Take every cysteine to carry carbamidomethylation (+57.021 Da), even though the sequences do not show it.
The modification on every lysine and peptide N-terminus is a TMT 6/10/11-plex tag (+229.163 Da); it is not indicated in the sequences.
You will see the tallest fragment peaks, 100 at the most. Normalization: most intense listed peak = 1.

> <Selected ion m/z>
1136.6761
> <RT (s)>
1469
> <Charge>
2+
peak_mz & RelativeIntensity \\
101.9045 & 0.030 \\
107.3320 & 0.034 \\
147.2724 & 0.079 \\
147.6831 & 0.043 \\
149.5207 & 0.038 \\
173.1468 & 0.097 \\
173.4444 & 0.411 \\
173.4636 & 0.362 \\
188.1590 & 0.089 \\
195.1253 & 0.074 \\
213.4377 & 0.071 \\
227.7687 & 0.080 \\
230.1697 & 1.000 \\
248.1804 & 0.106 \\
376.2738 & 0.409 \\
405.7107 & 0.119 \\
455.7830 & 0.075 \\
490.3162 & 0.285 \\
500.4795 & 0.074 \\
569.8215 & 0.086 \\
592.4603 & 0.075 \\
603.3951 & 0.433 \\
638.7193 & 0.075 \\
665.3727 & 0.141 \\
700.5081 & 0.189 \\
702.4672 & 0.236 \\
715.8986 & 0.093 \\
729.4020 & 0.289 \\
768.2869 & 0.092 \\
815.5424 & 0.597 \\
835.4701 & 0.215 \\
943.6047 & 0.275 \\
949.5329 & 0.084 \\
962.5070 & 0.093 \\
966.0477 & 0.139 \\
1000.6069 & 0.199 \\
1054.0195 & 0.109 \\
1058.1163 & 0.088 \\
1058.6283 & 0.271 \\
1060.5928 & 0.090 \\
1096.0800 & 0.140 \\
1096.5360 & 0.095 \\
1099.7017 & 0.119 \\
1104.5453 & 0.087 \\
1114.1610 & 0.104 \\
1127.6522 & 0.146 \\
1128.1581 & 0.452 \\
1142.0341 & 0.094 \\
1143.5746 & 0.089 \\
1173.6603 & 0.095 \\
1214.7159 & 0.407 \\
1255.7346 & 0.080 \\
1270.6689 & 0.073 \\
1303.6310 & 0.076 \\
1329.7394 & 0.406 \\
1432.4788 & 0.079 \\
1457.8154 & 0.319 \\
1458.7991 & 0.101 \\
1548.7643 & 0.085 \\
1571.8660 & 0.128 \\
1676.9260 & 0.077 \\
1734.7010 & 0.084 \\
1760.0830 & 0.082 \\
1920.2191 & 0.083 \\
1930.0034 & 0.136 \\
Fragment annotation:
- 376.2738: y1 +K
- 490.3162: y2 +N
- 603.3951: y3 +L
- 702.4672: y4 +V
- 943.6047: y6 +QI
- 1058.6283: y7 +D
- 1173.6603: y8 +D
- 700.5081: b2 +LK
- 815.5424: b3 +D
- 1000.6069: b5 +AN
- 1099.7017: b6 +V
- 1214.7159: b7 +D
- 1329.7394: b8 +D
- 665.3727: b8 2+
- 1457.8154: b9 +Q
- 729.4020: b9 2+
- 835.4701: b11 2+ +IV
- 1255.7346: y9-NH3
- 1127.6522: p-H2O 2+
- 1128.1581: p-NH3 2+
- 230.1697: cleaved tag
Top candidate: LKDANVDDQIVLNK (confidence 0.99)
Modifications: only the fixed ones; Chemical formula: C92[13C]12H177N22[15N]3O30; Monoisotopic mass: 2271.3407 Da; Share of listed intensity explained: 60%; Backbone bonds with an ion: 11 of 13; Observed mass: 2271.338 Da; Order not shown by the fragments: L1-K2, A4-N5

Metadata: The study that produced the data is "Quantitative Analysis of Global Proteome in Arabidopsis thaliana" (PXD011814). Taxonomy: Arabidopsis thaliana. Quantitative proteomics of Arabidopsis thaliana seedlings comparing the gr1 mutant with wild type. Samples were TMT 6-plex labelled, pooled and fractionated by high pH reverse-phase HPLC, so each run is one fraction of the mixed sample. Experimental condition: material: seedling. Digestion protease: trypsin. The mass spectrometer used was Q Exactive, with HCD as the fragmentation method.